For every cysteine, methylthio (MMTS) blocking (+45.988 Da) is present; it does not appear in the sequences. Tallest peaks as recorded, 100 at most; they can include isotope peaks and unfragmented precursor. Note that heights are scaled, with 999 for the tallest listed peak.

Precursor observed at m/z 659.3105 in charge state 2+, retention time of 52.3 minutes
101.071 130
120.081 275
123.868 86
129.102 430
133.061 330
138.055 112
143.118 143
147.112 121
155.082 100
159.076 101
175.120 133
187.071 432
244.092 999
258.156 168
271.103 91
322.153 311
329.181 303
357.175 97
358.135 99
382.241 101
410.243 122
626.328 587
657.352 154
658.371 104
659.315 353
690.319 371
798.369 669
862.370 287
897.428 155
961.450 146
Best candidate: GEGLVGDGPVDM[Oxidation]R [almost certain, 99%]
Modified residues: oxidation on M12
Chemical formula: C53H88N16O21S
Explained intensity: 63%
Species: Homo sapiens
Matched peaks: 175.120: y1 +R | 322.153: y2 +M[Oxidation] | 690.319: y6 | 862.370: y8 +GD | 961.450: y9 +V | 187.071: b2 +GE | 244.092: b3 +G | 357.175: b4 +L | 258.156: y2-CH4SO | 626.328: y6-CH4SO | 798.369: y8-CH4SO | 159.076: a2 | 329.181: a4 | 155.082: internal-GP

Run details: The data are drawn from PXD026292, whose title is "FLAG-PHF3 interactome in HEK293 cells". Organism: Homo sapiens. The study identifies PHF3 as a reader of the phosphorylated RNA polymerase II C-terminal domain and a regulator of transcription and mRNA stability. This dataset maps the PHF3 interactome: FLAG-tagged PHF3 was transiently expressed in HEK293T cells and immunoprecipitated with anti-FLAG beads, with empty-vector immunoprecipitations as controls, across several independent experiments. Sample details: strain: HEK293T; material: cells (anti-FLAG immunoprecipitate); treatment: empty vector control; time: 48 h after transfection; extract: glycine eluate, trypsin digest. Digestion of the proteins employed trypsin. Instrument: Q Exactive; fragmentation: HCD.